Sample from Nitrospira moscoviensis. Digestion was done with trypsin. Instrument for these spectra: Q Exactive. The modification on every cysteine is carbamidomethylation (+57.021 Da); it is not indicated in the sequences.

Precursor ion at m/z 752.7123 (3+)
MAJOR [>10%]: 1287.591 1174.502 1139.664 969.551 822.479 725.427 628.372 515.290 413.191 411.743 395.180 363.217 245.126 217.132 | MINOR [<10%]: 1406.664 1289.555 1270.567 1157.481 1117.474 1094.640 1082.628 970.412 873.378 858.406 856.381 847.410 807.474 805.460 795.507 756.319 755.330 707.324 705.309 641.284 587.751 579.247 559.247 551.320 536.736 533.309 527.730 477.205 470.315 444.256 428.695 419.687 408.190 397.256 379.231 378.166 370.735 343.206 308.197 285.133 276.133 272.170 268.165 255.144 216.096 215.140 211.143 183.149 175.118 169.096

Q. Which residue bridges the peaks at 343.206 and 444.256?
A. The interval measures 101.050 and matches threonine (T), residue mass 101.048.

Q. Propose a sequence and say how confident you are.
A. HFQPMNTNFGLFPPLATAPR
How sure: near certain

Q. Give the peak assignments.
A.
ion	m/z
y8	822.48
y8²⁺	411.74
y7	725.43
y9	969.55
y7²⁺	363.22
b3-H2O	395.18
b10	1174.50
internal FP-CO	217.13
b3	413.19
y5	515.29
y6	628.37
b11	1287.59
internal FP	245.13
y11	1139.66
b8	970.41
b9²⁺	559.25
b6	755.33
b2	285.13
y4	444.26
internal PL-CO	183.15
b5	641.28
b10-NH3	1157.48
y2	272.17
y2-NH3	255.14
y1	175.12
internal PL	211.14
b11-NH3	1270.57
b10-NH3²⁺	579.25
b8-NH3²⁺	477.21
y8-NH3	805.46
internal PPLA	379.23
b7-H2O²⁺	419.69
b9	1117.47
y10-NH3²⁺	533.31
internal FQ	276.13
b7	856.38
b7²⁺	428.70
internal PPL	308.20
y3	343.21
b6²⁺	378.17
b10²⁺	587.75
internal AP	169.10
y10	1082.63
internal NT	216.10